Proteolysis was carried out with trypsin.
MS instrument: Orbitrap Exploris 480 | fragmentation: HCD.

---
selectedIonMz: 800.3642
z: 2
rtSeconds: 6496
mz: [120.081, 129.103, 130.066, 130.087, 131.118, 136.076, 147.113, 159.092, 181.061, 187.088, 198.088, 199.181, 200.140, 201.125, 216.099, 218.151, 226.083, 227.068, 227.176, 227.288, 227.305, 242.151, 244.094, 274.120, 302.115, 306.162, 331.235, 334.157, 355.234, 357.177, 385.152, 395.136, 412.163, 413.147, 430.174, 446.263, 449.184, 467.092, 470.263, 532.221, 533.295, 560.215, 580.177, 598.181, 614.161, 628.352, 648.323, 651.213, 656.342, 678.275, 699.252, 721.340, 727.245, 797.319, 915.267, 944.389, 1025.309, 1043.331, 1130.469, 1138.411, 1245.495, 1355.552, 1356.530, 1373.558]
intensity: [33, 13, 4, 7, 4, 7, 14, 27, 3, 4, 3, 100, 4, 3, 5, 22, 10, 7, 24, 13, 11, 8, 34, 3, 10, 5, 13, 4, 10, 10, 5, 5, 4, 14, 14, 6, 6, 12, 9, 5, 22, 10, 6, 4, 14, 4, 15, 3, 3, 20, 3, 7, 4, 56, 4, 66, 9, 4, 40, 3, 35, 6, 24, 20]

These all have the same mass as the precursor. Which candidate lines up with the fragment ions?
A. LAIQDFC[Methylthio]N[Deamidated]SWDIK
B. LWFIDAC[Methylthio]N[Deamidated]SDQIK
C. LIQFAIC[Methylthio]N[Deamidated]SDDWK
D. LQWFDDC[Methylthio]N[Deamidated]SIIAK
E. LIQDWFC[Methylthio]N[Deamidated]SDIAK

LIQDWFC[Methylthio]N[Deamidated]SDIAK, listed as E.

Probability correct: 99%
Fragment ions:
a2: 199.181
y8: 944.389
y7: 797.319
y9: 1130.469
y10: 1245.495
QD internal: 244.094
immonium F: 120.081
immonium W: 159.092
y11-NH3: 1356.530
b2: 227.176
y2: 218.151
y5: 533.295
y11-H2O(2+): 678.275
y11: 1373.558
y6: 648.323
QDW internal: 430.174
y1: 147.113
y1-H2O: 129.103
y3: 331.235
C[Methylthio]N[Deamidated]SD internal: 467.092
IQD internal: 357.177
b3: 355.234
DW internal: 302.115
b4: 470.263
IQ internal: 242.151
y1-NH3: 130.087
DWF internal: 449.184
y4: 446.263
y11-H2O: 1355.552
QD-CO internal: 216.099
WF-CO internal: 306.162
WF internal: 334.157
a5: 628.352
y2-H2O: 200.140
DWFC[Methylthio] internal: 598.181
DW-CO internal: 274.120
y2-NH3: 201.125
b5: 656.342